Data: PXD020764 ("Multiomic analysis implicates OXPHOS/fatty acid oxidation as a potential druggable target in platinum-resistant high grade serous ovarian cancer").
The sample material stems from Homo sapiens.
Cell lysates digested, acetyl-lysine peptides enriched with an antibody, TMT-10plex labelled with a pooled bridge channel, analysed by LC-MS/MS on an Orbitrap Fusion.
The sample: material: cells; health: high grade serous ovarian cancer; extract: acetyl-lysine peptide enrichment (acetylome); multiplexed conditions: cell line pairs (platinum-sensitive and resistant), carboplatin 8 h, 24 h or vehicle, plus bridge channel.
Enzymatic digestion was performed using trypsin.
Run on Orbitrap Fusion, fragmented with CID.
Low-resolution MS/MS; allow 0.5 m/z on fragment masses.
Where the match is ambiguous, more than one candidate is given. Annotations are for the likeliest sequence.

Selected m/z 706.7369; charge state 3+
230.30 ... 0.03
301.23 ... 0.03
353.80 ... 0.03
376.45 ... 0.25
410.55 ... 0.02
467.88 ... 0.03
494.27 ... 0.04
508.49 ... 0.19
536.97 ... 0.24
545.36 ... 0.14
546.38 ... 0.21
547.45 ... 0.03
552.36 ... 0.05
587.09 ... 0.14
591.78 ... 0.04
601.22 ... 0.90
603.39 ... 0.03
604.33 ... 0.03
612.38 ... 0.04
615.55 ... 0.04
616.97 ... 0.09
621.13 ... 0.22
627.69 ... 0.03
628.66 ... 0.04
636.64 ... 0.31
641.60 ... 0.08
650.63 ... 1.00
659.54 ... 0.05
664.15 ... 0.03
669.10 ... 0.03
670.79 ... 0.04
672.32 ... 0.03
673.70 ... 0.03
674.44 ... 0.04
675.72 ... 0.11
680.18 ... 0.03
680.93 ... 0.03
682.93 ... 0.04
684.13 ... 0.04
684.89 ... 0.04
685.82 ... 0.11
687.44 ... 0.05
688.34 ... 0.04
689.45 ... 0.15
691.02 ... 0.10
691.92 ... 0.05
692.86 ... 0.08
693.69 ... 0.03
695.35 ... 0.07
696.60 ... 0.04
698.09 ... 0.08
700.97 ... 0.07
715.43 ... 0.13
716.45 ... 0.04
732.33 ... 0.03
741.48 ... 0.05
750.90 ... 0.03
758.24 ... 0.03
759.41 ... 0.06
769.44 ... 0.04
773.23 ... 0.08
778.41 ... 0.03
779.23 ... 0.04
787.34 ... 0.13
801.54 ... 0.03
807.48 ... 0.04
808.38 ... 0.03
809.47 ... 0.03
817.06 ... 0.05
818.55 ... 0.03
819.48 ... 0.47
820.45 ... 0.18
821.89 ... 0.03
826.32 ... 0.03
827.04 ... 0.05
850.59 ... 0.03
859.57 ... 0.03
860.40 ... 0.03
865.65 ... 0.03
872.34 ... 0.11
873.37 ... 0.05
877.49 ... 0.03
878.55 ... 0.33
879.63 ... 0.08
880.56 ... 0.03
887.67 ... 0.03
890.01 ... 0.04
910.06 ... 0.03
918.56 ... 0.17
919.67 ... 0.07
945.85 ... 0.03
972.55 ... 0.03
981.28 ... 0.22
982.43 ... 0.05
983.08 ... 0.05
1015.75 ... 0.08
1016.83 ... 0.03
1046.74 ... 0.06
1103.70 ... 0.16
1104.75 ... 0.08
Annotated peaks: y2 +K(+42.01)K(+229.16) 546.38 | y4 +LC(+57.02) 819.48 | y5 +V 918.56 | y7 +GQ 1103.70 | y7 2+ 552.36 | y8 2+ +H 621.13 | b1 +(+229.16)-A 301.23 | b3 +LM 545.36 | b5 +GL 715.43 | b6 +Y 878.55 | b7 2+ +H 508.49 | b8 2+ +G 536.97 | b9 2+ +Q 601.22 | b10 2+ +V 650.63 | b13 2+ +LC(+57.02)K(+42.01) 872.34 | y3-NH3 689.45 | y4-H2O 801.54 | b10-H2O 2+ 641.60 | b11-H2O 2+ 698.09 | y11 2+ or b12 2+ 787.34 | y2 iso1 547.45 | b5 iso1 716.45 | y4 iso1 820.45 | b6 iso1 879.63 | y5 iso1 919.67 | y7 iso1 1104.75
Suggested sequence: (+229.16)-ALMGLYHGQVLC(+57.02)K(+42.01)K(+229.16)
Probability correct: 99%
Also possible: none found
PTMs: a TMT 6/10/11-plex tag on the N-terminus, carbamidomethylation on C12, acetylation on K13 and a TMT 6/10/11-plex tag on K14
Mass error: -0.3 ppm
Explained intensity: 58%
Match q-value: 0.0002
Species: Homo sapiens